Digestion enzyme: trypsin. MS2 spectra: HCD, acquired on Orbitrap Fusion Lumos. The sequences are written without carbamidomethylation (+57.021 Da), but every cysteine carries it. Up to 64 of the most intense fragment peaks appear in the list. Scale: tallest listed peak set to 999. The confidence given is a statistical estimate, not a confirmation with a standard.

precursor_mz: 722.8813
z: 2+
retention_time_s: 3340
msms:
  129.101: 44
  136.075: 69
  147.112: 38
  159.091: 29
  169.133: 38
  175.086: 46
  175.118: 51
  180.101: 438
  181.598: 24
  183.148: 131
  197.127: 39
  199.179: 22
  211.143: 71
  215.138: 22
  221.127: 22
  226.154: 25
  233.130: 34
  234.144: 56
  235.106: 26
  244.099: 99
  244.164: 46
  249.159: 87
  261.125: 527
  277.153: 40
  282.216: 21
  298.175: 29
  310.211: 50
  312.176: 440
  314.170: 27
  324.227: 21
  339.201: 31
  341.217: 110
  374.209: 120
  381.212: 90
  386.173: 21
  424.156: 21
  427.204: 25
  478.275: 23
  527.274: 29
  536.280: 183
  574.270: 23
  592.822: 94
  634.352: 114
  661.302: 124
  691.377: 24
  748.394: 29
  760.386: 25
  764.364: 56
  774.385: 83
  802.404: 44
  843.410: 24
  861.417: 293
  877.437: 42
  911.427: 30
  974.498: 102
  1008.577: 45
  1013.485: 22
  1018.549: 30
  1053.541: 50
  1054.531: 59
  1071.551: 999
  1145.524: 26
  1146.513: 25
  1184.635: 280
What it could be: {"LM[Oxidation]LPISLSFDHR": "99%"}
Molecular formula: C65H105N17O18S; Monoisotopic mass: 1443.7544 Da; Precursor mass error: -4.4 ppm; Explained intensity: 67%; Cleavages seen: 10 of 11; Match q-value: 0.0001; Observed mass: 1443.748 Da; Residues the ladder does not order: L1-M2
Explained peaks:
175.118,y1+ +R
312.176,y2+ +H
427.204,y3+ +D
574.270,y4+ +F
661.302,y5+ +S
774.385,y6+ +L
861.417,y7+ +S
974.498,y8+ +I
1071.551,y9+ +P
536.280,y9++
1184.635,y10+ +L
592.822,y10++
261.125,b2+ +LM[Oxidation]
374.209,b3+ +L
1018.549,b9+
843.410,y7-H2O+
1053.541,y9-H2O+
1054.531,y9-NH3+
527.274,y9-H2O++
197.127,b2-CH4SO+
310.211,b3-CH4SO+
233.130,a2+
183.148,internal LP-CO
211.143,internal LP
235.106,internal SF
298.175,internal PIS
324.227,internal LPI